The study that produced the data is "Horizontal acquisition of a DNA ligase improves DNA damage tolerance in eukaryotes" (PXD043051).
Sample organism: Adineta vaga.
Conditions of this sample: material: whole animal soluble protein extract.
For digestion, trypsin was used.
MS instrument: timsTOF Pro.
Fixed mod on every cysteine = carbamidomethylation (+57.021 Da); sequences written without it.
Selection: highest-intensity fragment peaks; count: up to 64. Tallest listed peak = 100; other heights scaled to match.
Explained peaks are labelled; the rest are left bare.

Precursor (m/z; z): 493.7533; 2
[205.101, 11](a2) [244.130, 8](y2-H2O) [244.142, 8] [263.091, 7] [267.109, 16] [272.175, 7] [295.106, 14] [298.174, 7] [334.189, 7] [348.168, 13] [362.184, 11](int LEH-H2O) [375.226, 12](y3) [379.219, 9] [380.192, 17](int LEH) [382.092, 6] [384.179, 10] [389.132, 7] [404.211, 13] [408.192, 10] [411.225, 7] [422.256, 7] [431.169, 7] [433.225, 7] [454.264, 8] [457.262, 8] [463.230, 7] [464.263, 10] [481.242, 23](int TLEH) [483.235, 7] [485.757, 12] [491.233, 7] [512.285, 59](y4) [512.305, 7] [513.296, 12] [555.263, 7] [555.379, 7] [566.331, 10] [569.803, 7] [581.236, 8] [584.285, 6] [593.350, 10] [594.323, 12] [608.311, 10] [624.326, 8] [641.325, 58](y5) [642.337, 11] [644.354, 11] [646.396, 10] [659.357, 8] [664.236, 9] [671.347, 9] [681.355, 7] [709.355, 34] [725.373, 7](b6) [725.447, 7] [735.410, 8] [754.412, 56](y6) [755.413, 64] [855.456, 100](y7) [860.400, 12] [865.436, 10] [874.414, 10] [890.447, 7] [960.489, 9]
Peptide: MTLEHLDK
How sure: firm, 99%
Theoretical neutral mass: 985.4903 Da
Precursor error: +1.8 ppm
Matched intensity: 40%
Stretches of unproven order: D7-K8